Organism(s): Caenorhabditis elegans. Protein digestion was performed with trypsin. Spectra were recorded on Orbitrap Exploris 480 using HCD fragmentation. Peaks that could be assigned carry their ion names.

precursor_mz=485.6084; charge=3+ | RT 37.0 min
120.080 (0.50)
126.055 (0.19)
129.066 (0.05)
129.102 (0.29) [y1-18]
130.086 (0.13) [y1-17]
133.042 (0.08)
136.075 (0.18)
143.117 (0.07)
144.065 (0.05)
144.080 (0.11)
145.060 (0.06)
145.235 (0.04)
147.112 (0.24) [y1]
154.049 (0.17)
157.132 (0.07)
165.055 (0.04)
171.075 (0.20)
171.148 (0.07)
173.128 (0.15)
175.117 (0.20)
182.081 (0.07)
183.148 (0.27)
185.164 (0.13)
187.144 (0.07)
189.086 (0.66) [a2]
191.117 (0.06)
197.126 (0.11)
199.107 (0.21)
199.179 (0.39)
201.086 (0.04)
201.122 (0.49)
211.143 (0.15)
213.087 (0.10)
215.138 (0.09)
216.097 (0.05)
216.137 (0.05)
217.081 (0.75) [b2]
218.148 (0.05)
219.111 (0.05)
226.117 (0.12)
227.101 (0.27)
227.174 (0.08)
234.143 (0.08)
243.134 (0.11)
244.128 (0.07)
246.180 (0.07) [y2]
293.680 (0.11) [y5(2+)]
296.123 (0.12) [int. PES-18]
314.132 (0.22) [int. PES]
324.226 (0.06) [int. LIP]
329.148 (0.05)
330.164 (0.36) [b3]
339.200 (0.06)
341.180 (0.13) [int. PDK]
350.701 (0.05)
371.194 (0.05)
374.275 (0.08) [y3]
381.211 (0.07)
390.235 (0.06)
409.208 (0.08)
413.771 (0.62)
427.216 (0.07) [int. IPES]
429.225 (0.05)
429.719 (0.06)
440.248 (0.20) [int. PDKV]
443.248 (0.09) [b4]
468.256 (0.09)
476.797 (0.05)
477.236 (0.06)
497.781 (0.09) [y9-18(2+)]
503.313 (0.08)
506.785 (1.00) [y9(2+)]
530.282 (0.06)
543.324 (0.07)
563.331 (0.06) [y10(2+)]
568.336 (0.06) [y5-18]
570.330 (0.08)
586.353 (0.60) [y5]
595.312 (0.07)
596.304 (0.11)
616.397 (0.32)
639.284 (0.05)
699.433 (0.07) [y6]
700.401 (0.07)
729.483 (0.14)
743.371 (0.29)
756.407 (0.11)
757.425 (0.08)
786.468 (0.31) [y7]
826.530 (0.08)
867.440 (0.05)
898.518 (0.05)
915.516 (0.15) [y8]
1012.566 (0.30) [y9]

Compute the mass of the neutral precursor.
It comes to 1453.803 Da, via (m/z − 1.00728) × 3.

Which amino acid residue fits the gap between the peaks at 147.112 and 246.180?
Delta = 99.068; match: valine (V) (residue mass 99.068).

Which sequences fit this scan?
SELIPESLPDKVK
ID confidence: firm
Alternatives: none

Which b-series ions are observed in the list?
b2, b3 and b4.

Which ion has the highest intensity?
The m/z 506.785 peak is y9(2+), meaning the last 9 residues (PESLPDKVK), charge 2+.